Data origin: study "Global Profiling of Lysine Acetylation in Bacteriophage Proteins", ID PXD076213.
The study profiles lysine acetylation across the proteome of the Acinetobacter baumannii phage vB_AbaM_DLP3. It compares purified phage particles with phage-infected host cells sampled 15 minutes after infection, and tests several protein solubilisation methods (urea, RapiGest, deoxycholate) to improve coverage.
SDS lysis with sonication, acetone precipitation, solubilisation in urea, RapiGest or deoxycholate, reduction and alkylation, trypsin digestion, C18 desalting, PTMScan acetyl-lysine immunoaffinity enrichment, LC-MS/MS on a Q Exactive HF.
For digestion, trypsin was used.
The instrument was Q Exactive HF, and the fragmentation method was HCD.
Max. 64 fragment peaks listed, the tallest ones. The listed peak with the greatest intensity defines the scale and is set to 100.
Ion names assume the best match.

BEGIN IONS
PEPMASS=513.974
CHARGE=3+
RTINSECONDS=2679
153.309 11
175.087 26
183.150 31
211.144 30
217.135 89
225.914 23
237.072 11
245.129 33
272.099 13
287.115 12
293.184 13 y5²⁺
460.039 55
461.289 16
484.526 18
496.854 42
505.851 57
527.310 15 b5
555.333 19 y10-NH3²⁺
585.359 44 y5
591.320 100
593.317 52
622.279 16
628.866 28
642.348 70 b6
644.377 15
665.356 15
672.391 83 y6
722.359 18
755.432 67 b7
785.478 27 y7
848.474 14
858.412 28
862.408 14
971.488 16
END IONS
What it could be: {"KGVELDLLSPDLLK": "good, 90%"}
Mods: none
Calculated monoisotopic mass: 1538.8920 Da
Explained intensity: 30%
Measured neutral mass: 1538.900 Da
Residues whose order the peaks leave open: K1-L5, P10-K14